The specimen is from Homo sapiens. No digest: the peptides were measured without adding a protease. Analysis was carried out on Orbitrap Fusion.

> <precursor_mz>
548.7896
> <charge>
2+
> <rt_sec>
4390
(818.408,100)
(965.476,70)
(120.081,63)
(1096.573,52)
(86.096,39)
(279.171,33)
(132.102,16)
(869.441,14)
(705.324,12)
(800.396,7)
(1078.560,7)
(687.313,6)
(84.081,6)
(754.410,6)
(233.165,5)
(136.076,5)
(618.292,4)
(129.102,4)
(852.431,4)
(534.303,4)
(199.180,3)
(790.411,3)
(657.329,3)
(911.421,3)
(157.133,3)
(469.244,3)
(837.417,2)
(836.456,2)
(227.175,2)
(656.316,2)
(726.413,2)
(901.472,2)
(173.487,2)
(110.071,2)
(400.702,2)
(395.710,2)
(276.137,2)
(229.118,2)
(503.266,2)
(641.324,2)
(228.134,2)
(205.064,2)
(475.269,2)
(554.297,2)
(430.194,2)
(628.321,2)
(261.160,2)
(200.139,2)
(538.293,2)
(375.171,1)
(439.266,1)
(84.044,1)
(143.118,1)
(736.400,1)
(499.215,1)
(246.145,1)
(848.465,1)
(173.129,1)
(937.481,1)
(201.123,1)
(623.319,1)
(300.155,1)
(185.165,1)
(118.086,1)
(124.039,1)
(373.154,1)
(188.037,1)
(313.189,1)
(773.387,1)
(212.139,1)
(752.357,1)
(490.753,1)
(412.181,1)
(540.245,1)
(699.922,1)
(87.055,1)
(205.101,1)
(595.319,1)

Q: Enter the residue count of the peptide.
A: Peptide length = 9 residues.

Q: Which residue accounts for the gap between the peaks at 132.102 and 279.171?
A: With a residue mass of 147.068, phenylalanine (F) matches the gap of 147.069.

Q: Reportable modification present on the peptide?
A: Yes. Mods: oxidation on M2.

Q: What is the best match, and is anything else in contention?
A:
1) KM(+15.99)NIDSIFI (0.99)

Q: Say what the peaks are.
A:
818.408 b7
965.476 b8
120.081 imm(F)
1096.573 p
86.096 imm(L/I)
279.171 y2
132.102 y1
705.324 b6
800.396 b7-H2O
687.313 b6-H2O
84.081 imm(K-NH3)
754.410 b7-CH4SO
618.292 b5
790.411 a7
901.472 b8-CH4SO
400.702 b7-H2O^2+
276.137 b2
229.118 internal ID
503.266 b4
641.324 b6-CH4SO
228.134 internal NI
475.269 a4
554.297 b5-CH4SO
430.194 internal NIDS
261.160 y2-H2O
200.139 internal NI-CO
375.171 internal M(+15.99)NI
439.266 b4-CH4SO
173.129 internal SI-CO
937.481 a8
201.123 internal SI
373.154 b3-NH3
212.139 b2-CH4SO
87.055 imm(N)

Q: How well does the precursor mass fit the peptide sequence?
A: The mass error is +1.1 ppm, as the calculated m/z is 548.7890.

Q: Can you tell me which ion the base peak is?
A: The peak at m/z 818.408 belongs to b7, i.e. the first 7 residues (KMNIDSI), charge 1+.